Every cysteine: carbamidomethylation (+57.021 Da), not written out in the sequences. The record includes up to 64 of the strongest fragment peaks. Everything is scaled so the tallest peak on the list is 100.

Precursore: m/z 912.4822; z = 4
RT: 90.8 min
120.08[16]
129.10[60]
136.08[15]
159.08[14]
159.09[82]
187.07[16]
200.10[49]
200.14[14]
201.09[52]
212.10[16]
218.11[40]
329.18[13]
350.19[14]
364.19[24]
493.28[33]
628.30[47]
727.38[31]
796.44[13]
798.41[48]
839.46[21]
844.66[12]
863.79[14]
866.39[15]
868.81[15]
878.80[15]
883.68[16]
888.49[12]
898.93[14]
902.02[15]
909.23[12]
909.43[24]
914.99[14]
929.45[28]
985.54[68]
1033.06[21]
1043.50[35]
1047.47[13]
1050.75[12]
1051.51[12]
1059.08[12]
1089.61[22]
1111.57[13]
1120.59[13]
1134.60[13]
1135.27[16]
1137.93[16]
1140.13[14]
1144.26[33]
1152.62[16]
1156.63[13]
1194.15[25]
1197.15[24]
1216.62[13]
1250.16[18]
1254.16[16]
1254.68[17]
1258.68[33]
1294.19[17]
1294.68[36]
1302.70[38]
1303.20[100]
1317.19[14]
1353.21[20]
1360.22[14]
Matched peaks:
y_23++ isotope	1303.20
y_2-NH3	201.09
y_2-H2O	200.10
b_8	798.41
b_6	628.30
y_2	218.11
y_23++	1302.70
b_10	1043.50
b_7	727.38
b_9	929.45
y_21++	1197.15
b_7++	364.19
y_19++	1089.61
y_18++	1033.06
y_23-NH3++	1294.19
F immonium	120.08
b_2	187.07
y_22++	1254.16
y_23+++	868.81
y_16++	902.02
y_20++	1140.13
a_2	159.08
internal-NTI	329.18
Peptide call: DAAKNQVAMNPNNTIFDAKRLIGRKFEDATVQA
Conf.: 90%
Lower-ranked matches: n/a
Chemical formula: C157H256N48O50S | Calculated mass: 3645.8686 Da | Precursor error: +8.5 ppm | Share of listed intensity explained: 45% | Bonds covered: 13 of 32 | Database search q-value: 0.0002 | Neutral mass: 3645.900 Da

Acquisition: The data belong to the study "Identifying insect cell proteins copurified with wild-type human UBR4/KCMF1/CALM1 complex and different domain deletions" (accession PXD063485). In terms of species, the sample is from Trichoplusia ni. Human UBR4/KCMF1/CALM1 E4 ubiquitin ligase complexes (wild type and deletions of the KCMF1 ZZ-DZB domain, the UBR4 BS2 domain or the UBR4 UBL domain) were purified from insect cells. LC-MS identified insect proteins that copurify with the complexes, looking for proteins lost on domain deletion. Digests with three proteases were used to map the native N-termini of the copurified proteins. Each run is a combined search result covering several complex variants. The sample: strain: High Five cells; material: purified recombinant human UBR4/KCMF1/CALM1 complex with copurified insect proteins; extract: HisTrap affinity and size-exclusion purification. The protein sample was treated with Asp-N for digestion. Instrument and fragmentation method: Orbitrap Exploris 480, HCD.